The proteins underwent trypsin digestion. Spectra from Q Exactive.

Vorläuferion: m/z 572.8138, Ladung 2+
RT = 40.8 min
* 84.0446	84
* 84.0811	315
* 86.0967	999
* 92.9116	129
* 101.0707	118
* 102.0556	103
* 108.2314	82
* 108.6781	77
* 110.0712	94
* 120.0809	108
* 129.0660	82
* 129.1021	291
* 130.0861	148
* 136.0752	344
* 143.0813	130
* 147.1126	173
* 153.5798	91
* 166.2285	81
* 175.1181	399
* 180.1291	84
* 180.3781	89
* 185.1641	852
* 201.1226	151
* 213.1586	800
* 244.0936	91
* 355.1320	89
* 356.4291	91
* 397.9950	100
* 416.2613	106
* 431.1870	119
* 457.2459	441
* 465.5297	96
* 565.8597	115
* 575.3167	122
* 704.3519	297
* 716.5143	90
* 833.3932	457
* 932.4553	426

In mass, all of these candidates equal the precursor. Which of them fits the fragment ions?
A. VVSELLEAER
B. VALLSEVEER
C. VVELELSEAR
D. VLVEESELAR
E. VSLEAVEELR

Answer: D
Matched b and y ions by option: 1 for A, 1 for B, 3 for C, 6 for D and 1 for E.

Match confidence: 98%
Fragment ions: Imm-E-H2O at 84.04; Imm-L/I at 86.10; Imm-E at 102.06; y1 at 175.12; a2 at 185.16; b2 at 213.16; y5 at 575.32; y6 at 704.35; y7 at 833.39; y8 at 932.46